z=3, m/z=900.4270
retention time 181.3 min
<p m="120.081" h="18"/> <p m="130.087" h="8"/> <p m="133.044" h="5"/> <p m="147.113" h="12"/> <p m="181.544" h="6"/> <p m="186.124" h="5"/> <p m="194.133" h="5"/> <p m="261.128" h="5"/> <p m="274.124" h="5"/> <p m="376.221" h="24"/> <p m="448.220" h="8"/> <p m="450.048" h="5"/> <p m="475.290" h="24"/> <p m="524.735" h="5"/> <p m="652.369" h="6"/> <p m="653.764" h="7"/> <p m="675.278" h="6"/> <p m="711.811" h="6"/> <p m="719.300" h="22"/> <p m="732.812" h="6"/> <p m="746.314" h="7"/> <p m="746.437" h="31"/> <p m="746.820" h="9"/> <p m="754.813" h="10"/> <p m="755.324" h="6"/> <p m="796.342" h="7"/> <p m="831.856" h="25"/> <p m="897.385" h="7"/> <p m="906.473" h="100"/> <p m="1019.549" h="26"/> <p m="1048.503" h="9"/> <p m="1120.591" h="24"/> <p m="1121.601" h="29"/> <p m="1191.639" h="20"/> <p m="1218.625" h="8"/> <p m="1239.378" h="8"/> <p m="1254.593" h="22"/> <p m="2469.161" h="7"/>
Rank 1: ASANMDLMRADM[Oxidation]GGAATIC[Carbamidomethyl]SAIVSAAK (45%); ASANMDLM[Oxidation]RADMGGAATIC[Carbamidomethyl]SAIVSAAK (30%); ASANM[Oxidation]DLMRADMGGAATIC[Carbamidomethyl]SAIVSAAK (15%)
The site of the modification is ambiguous.
Source protein: Cytosol aminopeptidase (LAP3, P28838)
Protein positions: 295-321
Species: Homo sapiens
Observed mass: 2698.259 Da
Peaks accounted for for the first candidate: 147.11 (y1); 376.22 (y4); 475.29 (y5); 746.44 (y8); 906.47 (y9); 1019.55 (y10); 1120.59 (y11); 1191.64 (y12); 719.30 (b14^2); 754.81 (b15^2); 897.39 (b18^2); 130.09 (y1-NH3); 653.76 (b12-NH3^2); 746.31 (b15-NH3^2); 831.86 (b17-H2O^2); 274.12 (int(IC[Carbamidomethyl])); 133.04 (C(cam) immonium); 746.82 (b15-NH3^2 M+1); 1121.60 (y11 M+1)

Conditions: Source species: Homo sapiens. Sample details: method: Q Exactive, LC-MS/MS. Digest: trypsin. Precursor fragmentation: HCD.